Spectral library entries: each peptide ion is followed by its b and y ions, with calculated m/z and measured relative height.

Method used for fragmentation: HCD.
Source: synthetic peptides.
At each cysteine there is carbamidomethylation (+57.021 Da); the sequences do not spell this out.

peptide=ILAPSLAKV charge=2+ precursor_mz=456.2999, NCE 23
227.175 0.65 [b2]
246.181 0.03 [y2]
298.213 0.20 [b3]
307.697 0.12 [y6++]
317.218 0.02 [y3]
343.216 0.15 [y7++]
517.334 0.03 [y5]
614.387 0.58 [y6]
666.419 0.01 [b7]
685.424 1.00 [y7]
798.508 0.23 [y8]

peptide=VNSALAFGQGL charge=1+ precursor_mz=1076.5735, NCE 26
214.119 0.03 [b2]
301.151 0.04 [b3]
317.182 0.15 [y3]
372.188 0.11 [b4]
374.203 0.12 [y4]
485.272 0.22 [b5]
521.272 1.00 [y5]
556.309 0.54 [b6]
592.309 0.71 [y6]
703.377 0.60 [b7]
705.393 0.35 [y7]
760.399 0.24 [b8]
776.430 0.07 [y8]
863.462 0.11 [y9]
888.457 0.47 [b9]
945.479 0.29 [b10]

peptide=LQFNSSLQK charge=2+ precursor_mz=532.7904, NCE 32
147.113 0.07 [y1]
242.150 0.49 [b2]
275.171 0.12 [y2]
388.255 0.08 [y3]
389.218 0.04 [b3]
475.287 0.10 [y4]
476.248 0.02 [y8++]
503.261 0.01 [b4]
562.320 0.16 [y5]
676.362 0.27 [y6]
823.431 1.00 [y7]
951.489 0.08 [y8]

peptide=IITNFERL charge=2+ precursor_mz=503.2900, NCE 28
132.102 0.03 [y1]
227.175 0.17 [b2]
288.203 0.02 [y2]
328.223 0.02 [b3]
417.246 0.03 [y3]
437.743 0.09 [b7++]
446.748 0.02 [y7++]
564.314 0.08 [y4]
678.357 0.13 [y5]
779.405 1.00 [y6]
874.478 0.04 [b7]
892.489 0.13 [y7]

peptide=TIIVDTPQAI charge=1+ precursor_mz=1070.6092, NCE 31
215.139 0.31 [b2]
328.223 0.37 [b3]
331.198 0.06 [y3]
427.292 0.09 [b4]
428.250 1.00 [y4]
529.298 0.11 [y5]
542.318 0.08 [b5]
643.366 0.07 [b6]

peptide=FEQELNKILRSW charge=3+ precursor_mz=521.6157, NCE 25
277.118 0.34 [b2]
337.703 0.02 [y5++]
401.750 0.03 [y6++]
405.177 0.03 [b3]
445.224 0.02 [b7++]
448.230 0.04 [y3]
458.772 0.05 [y7++]
501.766 0.02 [b8++]
515.314 0.08 [y8++]
534.219 0.03 [b4]
561.314 0.19 [y4]
579.835 0.17 [y9++]
636.359 0.04 [b10++]
643.864 1.00 [y10++]
647.304 0.02 [b5]
674.398 0.09 [y5]
708.386 0.45 [y11++]
761.346 0.01 [b6]
802.493 0.01 [y6]
889.441 0.02 [b7]
916.536 0.01 [y7]

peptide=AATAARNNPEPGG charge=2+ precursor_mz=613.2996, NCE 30
143.081 0.05 [b2]
230.114 1.00 [y3]
315.166 0.02 [b4]
385.699 0.04 [b8++]
386.203 0.01 [b5]
434.225 0.02 [b9++]
456.209 0.03 [y5]
498.746 0.02 [b10++]
542.305 0.01 [b6]
656.347 0.01 [b7]
770.390 0.16 [b8]
840.396 0.02 [y8]
911.433 0.02 [y9]
996.486 0.76 [b10]
1083.518 0.02 [y11]

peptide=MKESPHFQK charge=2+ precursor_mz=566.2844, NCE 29
147.113 0.20 [y1]
260.143 0.34 [b2]
275.171 0.07 [y2]
389.185 0.23 [b3]
422.240 0.14 [y3]
476.217 0.06 [b4]
500.764 0.44 [y8++]
559.299 0.06 [y4]
656.352 0.38 [y5]
710.329 0.12 [b6]
743.383 0.47 [y6]
857.397 0.04 [b7]
872.426 1.00 [y7]
985.456 0.06 [b8]
1000.521 0.16 [y8]

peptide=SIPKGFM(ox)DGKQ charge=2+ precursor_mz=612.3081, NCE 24
147.076 0.09 [y1]
201.123 0.07 [b2]
332.193 0.04 [y3]
512.250 1.00 [y9++]
539.273 0.02 [b10++]
798.345 0.04 [y7]
892.423 0.02 [b8]
1023.493 0.10 [y9]
1077.540 0.03 [b10]

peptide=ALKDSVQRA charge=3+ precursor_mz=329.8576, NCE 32
185.128 0.06 [b2]
246.156 0.10 [y2]
374.215 1.00 [y3]
402.222 0.26 [y7++]
428.250 0.05 [b4]
473.283 0.12 [y4]
515.282 0.15 [b5]
560.315 0.45 [y5]
675.342 0.85 [y6]
803.437 0.04 [y7]

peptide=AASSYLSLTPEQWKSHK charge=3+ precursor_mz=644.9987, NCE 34
143.081 0.59 [b2]
147.113 0.28 [y1]
230.114 0.16 [b3]
284.172 0.12 [y2]
317.146 0.03 [b4]
371.204 0.20 [y3]
471.743 0.03 [y7++]
480.209 0.03 [b5]
499.299 0.16 [y4]
520.270 0.80 [y8++]
570.793 0.39 [y9++]
627.336 0.10 [y10++]
670.852 0.41 [y11++]
685.378 0.18 [y5]
727.394 0.27 [y12++]
793.409 0.12 [b8]
808.925 0.07 [y13++]
813.437 0.13 [y6]
852.441 0.05 [y14++]
895.957 0.07 [y15++]
931.476 0.03 [y16++]
942.479 0.08 [y7]
1039.532 1.00 [y8]
1140.580 0.29 [y9]
1253.664 0.07 [y10]
1340.696 0.17 [y11]
1453.780 0.03 [y12]

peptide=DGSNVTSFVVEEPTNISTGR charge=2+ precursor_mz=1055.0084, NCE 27
173.056 0.01 [b2]
175.119 0.02 [y1]
232.140 0.05 [y2]
333.188 0.05 [y3]
374.131 0.15 [b4]
420.220 0.32 [y4]
473.199 0.33 [b5]
533.304 0.07 [y5]
574.247 0.14 [b6]
647.347 0.04 [y6]
661.279 0.10 [b7]
748.395 0.02 [y7]
808.347 0.17 [b8]
845.448 0.88 [y8]
907.416 0.23 [b9]
974.490 0.50 [y9]
1006.484 0.12 [b10]
1103.533 0.77 [y10]
1135.527 0.04 [b11]
1202.601 1.00 [y11]
1264.569 0.06 [b12]
1301.670 0.57 [y12]
1448.738 0.28 [y13]
1535.770 0.29 [y14]
1636.818 0.38 [y15]
1689.797 0.02 [b16]
1735.886 0.03 [y16]

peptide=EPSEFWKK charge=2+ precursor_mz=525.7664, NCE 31
147.113 0.82 [y1]
227.103 0.04 [b2]
275.208 0.81 [y2]
304.681 0.02 [y4++]
314.135 0.03 [b3]
369.203 0.03 [y5++]
412.719 0.37 [y6++]
461.287 0.55 [y3]
590.246 0.02 [b5]
608.355 1.00 [y4]
737.398 0.26 [y5]
824.430 0.91 [y6]
904.420 0.22 [b7]
921.483 0.04 [y7]

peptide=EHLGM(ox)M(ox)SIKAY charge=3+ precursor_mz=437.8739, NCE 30
182.081 1.00 [y1]
219.111 0.23 [b4++]
253.118 0.23 [y2]
267.109 0.69 [b2]
292.628 0.41 [b5++]
366.146 0.08 [b6++]
380.193 0.24 [b3]
381.213 0.99 [y3]
437.214 0.64 [b4]
438.204 0.29 [y7++]
494.297 0.53 [y4]
581.329 0.51 [y5]
584.250 0.70 [b5]
728.365 0.13 [y6]
731.285 0.08 [b6]